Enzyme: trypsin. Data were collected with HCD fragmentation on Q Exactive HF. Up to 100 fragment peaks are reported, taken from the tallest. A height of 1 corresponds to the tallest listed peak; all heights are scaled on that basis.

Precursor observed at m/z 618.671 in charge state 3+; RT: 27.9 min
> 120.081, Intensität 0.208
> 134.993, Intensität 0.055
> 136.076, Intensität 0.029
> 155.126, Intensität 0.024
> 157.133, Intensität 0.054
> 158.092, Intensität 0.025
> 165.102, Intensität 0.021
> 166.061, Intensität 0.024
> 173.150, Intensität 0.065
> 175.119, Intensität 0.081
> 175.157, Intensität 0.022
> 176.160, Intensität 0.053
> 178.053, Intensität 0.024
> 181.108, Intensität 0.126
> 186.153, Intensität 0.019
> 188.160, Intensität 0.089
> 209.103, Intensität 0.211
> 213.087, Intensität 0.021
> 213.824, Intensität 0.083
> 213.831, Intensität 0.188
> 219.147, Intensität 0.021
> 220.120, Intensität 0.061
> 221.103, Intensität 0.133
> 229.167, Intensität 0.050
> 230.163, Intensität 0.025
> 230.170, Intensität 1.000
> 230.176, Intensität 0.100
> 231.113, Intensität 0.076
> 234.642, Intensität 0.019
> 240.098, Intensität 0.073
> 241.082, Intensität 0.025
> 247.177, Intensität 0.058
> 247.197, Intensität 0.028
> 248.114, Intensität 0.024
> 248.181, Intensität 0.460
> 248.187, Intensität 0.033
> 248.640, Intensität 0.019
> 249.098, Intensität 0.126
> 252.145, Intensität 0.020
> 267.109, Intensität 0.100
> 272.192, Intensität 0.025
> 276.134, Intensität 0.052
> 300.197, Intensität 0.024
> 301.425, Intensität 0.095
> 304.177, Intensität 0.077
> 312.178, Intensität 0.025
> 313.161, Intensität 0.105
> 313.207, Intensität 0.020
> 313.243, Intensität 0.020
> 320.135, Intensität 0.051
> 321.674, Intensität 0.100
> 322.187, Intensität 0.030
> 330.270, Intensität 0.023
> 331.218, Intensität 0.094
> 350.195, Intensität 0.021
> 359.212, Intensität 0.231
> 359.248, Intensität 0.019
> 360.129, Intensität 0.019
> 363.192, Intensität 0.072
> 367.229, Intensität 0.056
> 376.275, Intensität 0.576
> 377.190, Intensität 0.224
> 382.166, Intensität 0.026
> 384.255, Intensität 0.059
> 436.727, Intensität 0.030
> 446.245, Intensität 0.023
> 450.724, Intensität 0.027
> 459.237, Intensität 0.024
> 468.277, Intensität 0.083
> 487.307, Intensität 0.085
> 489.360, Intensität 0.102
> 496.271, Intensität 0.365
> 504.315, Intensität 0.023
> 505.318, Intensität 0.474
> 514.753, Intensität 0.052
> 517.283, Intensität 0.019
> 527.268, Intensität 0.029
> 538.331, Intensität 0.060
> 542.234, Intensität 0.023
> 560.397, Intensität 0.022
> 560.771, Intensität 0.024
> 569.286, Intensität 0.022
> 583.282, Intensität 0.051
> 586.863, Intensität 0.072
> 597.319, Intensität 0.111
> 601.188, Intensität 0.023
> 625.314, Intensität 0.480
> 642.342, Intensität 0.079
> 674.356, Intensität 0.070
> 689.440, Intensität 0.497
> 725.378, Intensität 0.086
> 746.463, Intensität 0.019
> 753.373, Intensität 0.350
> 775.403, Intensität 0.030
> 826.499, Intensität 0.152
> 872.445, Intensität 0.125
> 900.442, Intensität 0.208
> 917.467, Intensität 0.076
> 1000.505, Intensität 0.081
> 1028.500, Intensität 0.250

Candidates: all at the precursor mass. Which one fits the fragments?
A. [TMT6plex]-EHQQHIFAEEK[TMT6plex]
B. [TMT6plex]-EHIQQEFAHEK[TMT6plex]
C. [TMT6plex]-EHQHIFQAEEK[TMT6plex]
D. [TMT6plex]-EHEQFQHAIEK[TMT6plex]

The answer is [TMT6plex]-EHEQFQHAIEK[TMT6plex], option D.

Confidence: 99%
Identified fragments: 230.170 -> cleaved tag; 376.275 -> y1+; 689.440 -> y4+; 625.314 -> b3+; 505.318 -> y2+; 496.271 -> b2+; 753.373 -> b4+; 1028.500 -> b6+; 359.212 -> b1+; 377.190 -> b4++; 209.103 -> internal HA; 120.081 -> imm(F); 900.442 -> b5+; 826.499 -> y5+; 249.098 -> internal HE-H2O; 181.108 -> internal HA-CO; 872.445 -> a5+; 597.319 -> a3+; 313.161 -> b3++; 267.109 -> internal HE; 331.218 -> a1+; 725.378 -> a4+; 487.307 -> y2-H2O+; 468.277 -> a2+; 1000.505 -> a6+; 276.134 -> internal QF; 514.753 -> b6++; 583.282 -> b7++; 322.187 -> internal HAI; 450.724 -> b5++; 542.234 -> internal HEQF; 248.640 -> b2++; 359.248 -> y1-NH3+